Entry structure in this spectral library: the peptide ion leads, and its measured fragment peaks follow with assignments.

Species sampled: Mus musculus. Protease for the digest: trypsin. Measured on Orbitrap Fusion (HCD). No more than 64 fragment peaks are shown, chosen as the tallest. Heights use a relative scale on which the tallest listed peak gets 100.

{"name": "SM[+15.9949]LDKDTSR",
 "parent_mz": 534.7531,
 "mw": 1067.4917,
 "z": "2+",
 "m_z": [110.072, 111.370, 113.071, 115.086, 129.102, 130.085, 136.039, 143.081, 147.114, 154.050, 155.080, 171.076, 173.428, 173.464, 175.119, 197.127, 200.036, 218.153, 235.075, 236.073, 255.715, 262.150, 284.160, 361.174, 363.199, 408.190, 408.704, 417.721, 418.229, 424.712, 425.208, 437.720, 438.729, 459.235, 460.223, 461.200, 469.717, 478.231, 491.231, 501.731, 502.752, 503.741, 525.777, 606.319, 703.332, 721.349, 723.334, 834.430],
 "rel": [13, 5, 8, 6, 46, 15, 15, 33, 14, 33, 8, 34, 19, 13, 32, 15, 12, 10, 52, 8, 8, 21, 12, 15, 53, 13, 11, 29, 10, 10, 12, 100, 20, 22, 11, 12, 80, 46, 12, 18, 75, 15, 12, 58, 12, 86, 12, 76],
 "ann": ["", "", "", "", "", "", "", "", "", "", "", "b2-CH4SO", "", "", "y1", "", "", "", "b2", "", "", "y2", "b3-CH4SO", "y6²⁺", "y3", "", "", "y7²⁺", "", "", "", "", "", "y8-CH4SO²⁺", "y4-H2O", "y4-NH3", "", "y4", "y8²⁺", "", "prec-CH4SO²⁺", "", "", "y5", "y6-H2O", "y6", "", "y7"]}
Confidence: 99%

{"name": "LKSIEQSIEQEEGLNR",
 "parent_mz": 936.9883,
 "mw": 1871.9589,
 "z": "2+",
 "m_z": [171.114, 173.128, 173.453, 175.119, 195.111, 197.165, 198.123, 201.123, 225.162, 226.120, 242.187, 243.135, 244.130, 258.109, 272.135, 286.140, 289.159, 311.208, 329.219, 339.204, 357.214, 371.194, 414.311, 440.236, 458.240, 459.269, 468.241, 486.254, 569.271, 571.342, 588.313, 662.315, 699.378, 717.359, 772.347, 786.427, 827.390, 828.386, 829.400, 845.415, 847.425, 880.455, 907.417, 928.015, 928.468, 956.450, 957.426, 974.458, 1087.531, 1144.604, 1174.573, 1176.564, 1284.590, 1285.611, 1302.626, 1304.619, 1413.674, 1414.662, 1431.678, 1544.762, 1613.788, 1614.780, 1631.781, 1634.720],
 "rel": [8, 23, 21, 30, 8, 7, 8, 19, 7, 10, 56, 10, 12, 14, 7, 7, 9, 15, 43, 14, 19, 8, 8, 17, 15, 55, 7, 10, 8, 8, 38, 6, 7, 28, 6, 8, 10, 16, 8, 49, 11, 17, 7, 7, 14, 13, 10, 70, 46, 10, 100, 16, 15, 34, 65, 11, 18, 18, 86, 31, 10, 15, 93, 8],
 "ann": ["GL internal", "SI-CO internal", "", "y1", "", "", "", "SI internal", "b2-NH3", "", "b2", "IE internal", "", "EQ internal", "y2-NH3", "", "y2", "b3-H2O", "b3", "", "", "IEQ internal", "", "", "", "y4", "", "", "", "b5", "y5", "", "", "y6", "", "b7", "y7-H2O", "y7-NH3", "", "y7", "", "y15²⁺", "", "", "prec-NH3²⁺", "y8-H2O", "y8-NH3", "y8", "y9", "", "y10", "", "", "y11-NH3", "y11", "", "y12-H2O", "y12-NH3", "y12", "y13", "y14-H2O", "y14-NH3", "y14", ""]}
Confidence: 99%

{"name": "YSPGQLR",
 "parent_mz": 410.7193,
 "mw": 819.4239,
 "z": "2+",
 "m_z": [101.070, 102.054, 110.071, 112.086, 112.111, 115.086, 116.070, 119.048, 120.080, 127.086, 129.102, 130.086, 136.075, 136.096, 147.112, 155.081, 157.098, 158.092, 160.076, 167.082, 172.107, 173.128, 175.086, 175.118, 178.085, 185.092, 186.087, 188.071, 197.129, 206.085, 213.159, 223.107, 223.145, 241.154, 242.153, 251.103, 253.164, 254.652, 255.146, 271.176, 272.174, 277.160, 283.140, 285.671, 288.203, 299.172, 351.202, 368.228, 375.232, 381.224, 396.222, 399.234, 416.262, 438.243, 439.233, 456.258, 473.283, 503.328, 536.289, 552.311, 553.308, 570.335, 657.367, 667.352],
 "rel": [5, 4, 4, 3, 2, 2, 4, 3, 6, 4, 9, 3, 100, 2, 4, 5, 3, 7, 2, 3, 2, 3, 5, 33, 32, 2, 7, 2, 2, 2, 2, 42, 2, 3, 2, 6, 2, 3, 6, 8, 2, 2, 24, 31, 7, 2, 2, 4, 2, 2, 5, 4, 11, 2, 4, 7, 80, 2, 3, 2, 10, 68, 10, 2],
 "ann": ["imm(Q)", "", "", "imm(R-NH3)", "", "", "", "", "", "PG-CO internal", "", "", "imm(Y)", "", "", "PG internal", "SP-CO internal", "y1-NH3", "", "SP-H2O internal", "", "", "", "y1", "", "SP internal", "GQ internal", "", "", "", "", "a2", "", "", "", "b2", "", "", "", "y2-NH3", "", "y5-NH3²⁺", "PGQ internal", "y5²⁺", "y2", "GQL internal", "", "", "", "", "PGQL internal", "y3-NH3", "y3", "", "", "y4-NH3", "y4", "", "", "", "y5-NH3", "y5", "y6", ""]}
Confidence: 99%